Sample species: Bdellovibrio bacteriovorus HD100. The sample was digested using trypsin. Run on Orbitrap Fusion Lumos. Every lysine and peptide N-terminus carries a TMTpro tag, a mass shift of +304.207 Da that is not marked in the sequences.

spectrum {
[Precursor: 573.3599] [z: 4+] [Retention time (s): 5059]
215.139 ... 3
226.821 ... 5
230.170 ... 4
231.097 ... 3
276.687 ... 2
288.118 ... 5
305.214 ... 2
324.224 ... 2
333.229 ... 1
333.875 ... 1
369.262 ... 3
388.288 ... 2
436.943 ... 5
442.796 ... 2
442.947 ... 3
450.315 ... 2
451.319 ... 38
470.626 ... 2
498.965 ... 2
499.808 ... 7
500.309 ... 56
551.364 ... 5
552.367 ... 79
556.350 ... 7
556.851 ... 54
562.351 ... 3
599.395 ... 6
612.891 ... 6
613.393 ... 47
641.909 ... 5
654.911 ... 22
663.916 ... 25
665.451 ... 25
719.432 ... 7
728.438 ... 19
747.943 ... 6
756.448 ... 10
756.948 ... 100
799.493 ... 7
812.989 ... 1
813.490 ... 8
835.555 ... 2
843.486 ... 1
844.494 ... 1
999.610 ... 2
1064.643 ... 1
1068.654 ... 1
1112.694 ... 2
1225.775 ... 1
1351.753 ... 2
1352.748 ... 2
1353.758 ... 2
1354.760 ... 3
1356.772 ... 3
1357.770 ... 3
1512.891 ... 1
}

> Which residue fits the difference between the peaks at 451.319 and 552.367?
The distance between the peaks is 101.048, which fits the residue mass of threonine (T), 101.048.

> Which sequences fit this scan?
KFDILTEGIITK (confidence 99%)

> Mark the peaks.
451.32 -> y1+, 552.37 -> y2+, 276.69 -> y2++, 665.45 -> y3+, 333.23 -> y3++, 835.56 -> y5+, 369.26 -> b1++, 442.80 -> b2++, 999.61 -> b3+, 500.31 -> b3++, 1112.69 -> b4+, 556.85 -> b4++, 1225.78 -> b5+, 613.39 -> b5++, 663.92 -> b6++, 728.44 -> b7++, 1512.89 -> b8+, 756.95 -> b8++, 813.49 -> b9++, 324.22 -> y3-H2O++, 654.91 -> b6-H2O++, 719.43 -> b7-H2O++, 747.94 -> b8-H2O++, 215.14 -> internal LT, 231.10 -> internal TE, 288.12 -> internal TEG, 305.21 -> cleaved tag

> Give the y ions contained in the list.
y1, y2, y3 and y5.

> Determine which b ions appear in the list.
b1, b2, b3, b4, b5, b6, b7, b8 and b9.